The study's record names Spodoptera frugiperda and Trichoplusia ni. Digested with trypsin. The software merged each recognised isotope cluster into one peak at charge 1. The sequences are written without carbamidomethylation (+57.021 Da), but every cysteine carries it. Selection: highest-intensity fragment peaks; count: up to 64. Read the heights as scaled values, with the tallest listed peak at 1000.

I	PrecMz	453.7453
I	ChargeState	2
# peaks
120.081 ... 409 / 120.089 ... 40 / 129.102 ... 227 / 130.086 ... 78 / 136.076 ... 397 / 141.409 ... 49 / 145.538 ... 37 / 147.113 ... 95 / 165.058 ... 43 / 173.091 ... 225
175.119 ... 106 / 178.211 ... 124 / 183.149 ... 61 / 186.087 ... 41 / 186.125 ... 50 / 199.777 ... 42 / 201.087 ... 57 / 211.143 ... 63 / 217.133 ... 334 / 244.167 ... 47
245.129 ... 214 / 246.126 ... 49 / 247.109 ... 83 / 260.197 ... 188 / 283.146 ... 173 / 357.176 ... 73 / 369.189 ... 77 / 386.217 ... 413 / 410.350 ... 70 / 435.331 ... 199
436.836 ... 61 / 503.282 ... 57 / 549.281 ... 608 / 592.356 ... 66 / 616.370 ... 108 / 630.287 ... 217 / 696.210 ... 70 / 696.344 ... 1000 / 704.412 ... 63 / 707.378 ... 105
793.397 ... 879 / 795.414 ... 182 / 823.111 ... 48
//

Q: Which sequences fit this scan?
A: LPFYPNR
Confidence: strong

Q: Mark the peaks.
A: 120.08 (imm. F), 136.08 (imm. Y), 175.12 (y1), 183.15 (a2), 211.14 (b2), 217.13 (int(PF-CO)), 245.13 (int(PF)), 369.19 (y3-NH3), 386.22 (y3), 549.28 (y4), 696.34 (y5), 793.40 (y6)